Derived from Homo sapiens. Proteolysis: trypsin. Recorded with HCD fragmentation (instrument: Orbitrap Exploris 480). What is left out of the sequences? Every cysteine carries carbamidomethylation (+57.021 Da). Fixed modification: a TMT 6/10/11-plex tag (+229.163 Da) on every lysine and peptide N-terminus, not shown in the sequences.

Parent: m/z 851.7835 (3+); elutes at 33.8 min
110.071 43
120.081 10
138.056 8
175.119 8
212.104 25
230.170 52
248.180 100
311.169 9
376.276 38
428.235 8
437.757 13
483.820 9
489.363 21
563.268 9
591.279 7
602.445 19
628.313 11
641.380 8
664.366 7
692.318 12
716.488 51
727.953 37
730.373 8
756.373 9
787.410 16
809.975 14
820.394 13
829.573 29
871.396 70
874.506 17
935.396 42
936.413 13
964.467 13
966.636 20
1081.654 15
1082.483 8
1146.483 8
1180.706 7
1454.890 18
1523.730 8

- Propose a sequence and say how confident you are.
  M(ox)DAEQDPNVQVDHLNLLK, 99%

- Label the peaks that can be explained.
  110.07 immonium H, 212.10 PN internal, 230.17 intact tag, 311.17 PNV internal, 376.28 y1, 428.24 b2-CH4SO, 483.82 y6++, 489.36 y2, 563.27 b3, 602.45 y3, 628.31 b4-CH4SO, 664.37 y15+++, 692.32 b4, 716.49 y4, 756.37 b5-CH4SO, 809.98 y12++, 829.57 y5, 871.40 b6-CH4SO, 935.40 b6, 966.64 y6, 1081.65 y7, 1146.48 b8, 1180.71 y8